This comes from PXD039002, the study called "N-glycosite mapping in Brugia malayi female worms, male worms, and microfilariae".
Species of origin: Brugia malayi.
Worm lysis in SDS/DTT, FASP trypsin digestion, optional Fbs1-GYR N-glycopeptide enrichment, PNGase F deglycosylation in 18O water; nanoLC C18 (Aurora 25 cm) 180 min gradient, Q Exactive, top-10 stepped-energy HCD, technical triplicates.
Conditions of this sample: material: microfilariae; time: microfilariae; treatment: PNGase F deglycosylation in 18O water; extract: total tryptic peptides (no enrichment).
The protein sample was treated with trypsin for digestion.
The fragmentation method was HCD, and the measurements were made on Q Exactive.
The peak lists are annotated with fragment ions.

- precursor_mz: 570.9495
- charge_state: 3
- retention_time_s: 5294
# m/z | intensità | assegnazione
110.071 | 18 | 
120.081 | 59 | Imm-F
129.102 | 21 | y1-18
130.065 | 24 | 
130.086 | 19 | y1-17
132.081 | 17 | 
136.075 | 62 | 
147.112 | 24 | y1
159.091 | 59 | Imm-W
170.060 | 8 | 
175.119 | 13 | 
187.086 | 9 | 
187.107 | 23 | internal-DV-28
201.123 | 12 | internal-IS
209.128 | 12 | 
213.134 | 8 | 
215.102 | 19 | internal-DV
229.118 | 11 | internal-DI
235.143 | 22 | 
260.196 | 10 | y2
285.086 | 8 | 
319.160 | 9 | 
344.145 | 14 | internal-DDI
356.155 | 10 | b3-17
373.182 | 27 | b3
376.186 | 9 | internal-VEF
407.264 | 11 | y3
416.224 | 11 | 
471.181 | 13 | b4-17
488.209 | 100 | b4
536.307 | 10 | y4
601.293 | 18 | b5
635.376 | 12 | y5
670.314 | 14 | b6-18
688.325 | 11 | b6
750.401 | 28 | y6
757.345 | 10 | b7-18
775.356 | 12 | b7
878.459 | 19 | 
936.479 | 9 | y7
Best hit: RTDDISSWDVEFLK
Match probability: 99%
Next best: none found
Formula: C76H115N19O26; Matched intensity: 70%; Backbone bonds with an ion: 11 of 13; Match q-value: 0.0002; Observed mass: 1709.827 Da; Stretches of unproven order: R1-D3